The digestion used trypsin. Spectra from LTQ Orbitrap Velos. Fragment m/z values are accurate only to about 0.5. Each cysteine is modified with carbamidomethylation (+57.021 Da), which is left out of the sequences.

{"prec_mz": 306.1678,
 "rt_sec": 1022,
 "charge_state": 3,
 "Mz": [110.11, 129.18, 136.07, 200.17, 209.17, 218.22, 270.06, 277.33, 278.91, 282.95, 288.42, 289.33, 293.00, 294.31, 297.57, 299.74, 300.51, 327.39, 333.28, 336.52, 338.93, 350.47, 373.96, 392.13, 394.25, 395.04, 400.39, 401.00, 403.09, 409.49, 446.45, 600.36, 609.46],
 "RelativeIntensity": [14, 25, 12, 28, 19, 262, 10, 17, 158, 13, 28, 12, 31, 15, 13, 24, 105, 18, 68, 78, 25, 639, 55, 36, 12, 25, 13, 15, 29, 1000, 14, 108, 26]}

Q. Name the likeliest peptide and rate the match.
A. VAHYLDAK
Confidence: 99%

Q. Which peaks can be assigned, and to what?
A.
y7 2+ 409.49
b6 2+ 350.47
y2 218.22
parent-H2O 3+ 300.51
y3 333.28
y6 2+ 373.96
b5 2+ 293.00
y2-H2O 200.17
y5 609.46
y1-H2O 129.18